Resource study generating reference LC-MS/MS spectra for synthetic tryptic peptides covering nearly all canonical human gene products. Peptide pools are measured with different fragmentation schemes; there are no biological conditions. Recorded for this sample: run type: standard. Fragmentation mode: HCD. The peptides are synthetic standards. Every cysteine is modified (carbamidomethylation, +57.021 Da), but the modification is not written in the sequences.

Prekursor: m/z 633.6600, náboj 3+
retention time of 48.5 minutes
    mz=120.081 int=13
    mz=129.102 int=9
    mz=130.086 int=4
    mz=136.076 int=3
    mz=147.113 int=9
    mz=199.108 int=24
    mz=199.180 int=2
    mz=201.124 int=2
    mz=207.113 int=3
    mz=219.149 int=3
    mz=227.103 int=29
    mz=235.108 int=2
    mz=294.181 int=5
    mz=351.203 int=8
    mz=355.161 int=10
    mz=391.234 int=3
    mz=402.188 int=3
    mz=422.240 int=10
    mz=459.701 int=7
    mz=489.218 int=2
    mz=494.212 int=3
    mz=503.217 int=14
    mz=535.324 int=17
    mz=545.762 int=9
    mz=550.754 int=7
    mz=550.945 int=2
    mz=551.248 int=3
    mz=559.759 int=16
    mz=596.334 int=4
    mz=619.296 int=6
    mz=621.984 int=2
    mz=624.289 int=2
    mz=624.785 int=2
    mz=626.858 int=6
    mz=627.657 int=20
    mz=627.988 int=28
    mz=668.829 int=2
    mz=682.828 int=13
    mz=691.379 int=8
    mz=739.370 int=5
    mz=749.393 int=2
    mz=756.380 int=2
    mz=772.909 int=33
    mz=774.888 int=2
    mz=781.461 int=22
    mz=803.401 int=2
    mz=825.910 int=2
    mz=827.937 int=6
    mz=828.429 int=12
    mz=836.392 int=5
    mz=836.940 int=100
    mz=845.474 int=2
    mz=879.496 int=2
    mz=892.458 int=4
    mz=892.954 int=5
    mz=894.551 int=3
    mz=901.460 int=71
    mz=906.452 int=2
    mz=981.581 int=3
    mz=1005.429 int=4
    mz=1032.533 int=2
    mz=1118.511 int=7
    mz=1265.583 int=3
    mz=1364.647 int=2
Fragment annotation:
ion	m/z
y1	147.11
y2	294.18
y3	351.20
y4	422.24
y5	535.32
y7	781.46
y7++	391.23
y8	894.55
y9	981.58
y11++	626.86
y12++	691.38
y13++	772.91
y14++	836.94
y15++	901.46
b2	227.10
b3	355.16
b6++	402.19
b7++	459.70
b8	1005.43
b8++	503.22
b9	1118.51
b9++	559.76
b10	1265.58
b11	1364.65
b11++	682.83
b12++	739.37
b13++	774.89
b14++	803.40
y1-H2O	129.10
y1-NH3	130.09
y14-H2O++	827.94
y14-NH3++	828.43
y15-H2O++	892.46
y15-NH3++	892.95
b8-H2O++	494.21
b9-H2O++	550.75
b9-NH3++	551.25
b10-H2O++	624.29
b10-NH3++	624.79
a2	199.11
p-H2O+++	627.66
p-NH3+++	627.99
internal-SL	201.12
imm(F)	120.08
imm(Y)	136.08
Assignment: PEQYERDSLFVLAGFK
Confidence: 99%
PTMs: none | Monoisotopic mass: 1897.9574 Da | Error: +0.4 ppm | Residues whose order the peaks leave open: none